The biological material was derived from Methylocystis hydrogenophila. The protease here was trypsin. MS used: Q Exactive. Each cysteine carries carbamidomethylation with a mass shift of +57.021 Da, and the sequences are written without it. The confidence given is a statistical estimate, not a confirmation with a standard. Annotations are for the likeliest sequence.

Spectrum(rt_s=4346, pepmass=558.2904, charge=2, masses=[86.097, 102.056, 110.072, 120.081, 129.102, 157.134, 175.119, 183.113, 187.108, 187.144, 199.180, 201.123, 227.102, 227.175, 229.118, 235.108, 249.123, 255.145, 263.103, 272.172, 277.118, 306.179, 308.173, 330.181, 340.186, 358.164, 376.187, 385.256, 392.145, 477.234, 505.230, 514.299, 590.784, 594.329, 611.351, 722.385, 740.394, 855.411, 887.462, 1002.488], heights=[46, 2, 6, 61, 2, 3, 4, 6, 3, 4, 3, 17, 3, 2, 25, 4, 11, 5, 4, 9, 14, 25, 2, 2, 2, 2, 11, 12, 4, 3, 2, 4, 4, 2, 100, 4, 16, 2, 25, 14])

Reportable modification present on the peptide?
No, there is none to report.

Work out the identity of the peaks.
mz,ion
175.119,y1+ +R
272.172,y2+ +P
385.256,y3+ +L
514.299,y4+ +E
611.351,y5+ +P
306.179,y5++
740.394,y6+ +E
887.462,y7+ +F
1002.488,y8+ +D
229.118,b2+ +LD
376.187,b3+ +F
505.230,b4+ +E
255.145,y2-NH3+
594.329,y5-NH3+
722.385,y6-H2O+
201.123,a2+
477.234,a4+
227.102,internal EP
235.108,internal DF-CO
249.123,internal FE-CO
263.103,internal DF
277.118,internal FE
340.186,internal PEL
392.145,internal DFE
86.097,imm L/I
102.056,imm E
120.081,imm F

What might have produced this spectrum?
LDFEPELPR
Certainty: confident, 99%

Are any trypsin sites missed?
Missed cleavages: none.

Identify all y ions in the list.
y1, y2, y3, y4, y5, y6, y7 and y8.

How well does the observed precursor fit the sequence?
From the calculated m/z, 558.2902, an error of +0.3 ppm follows.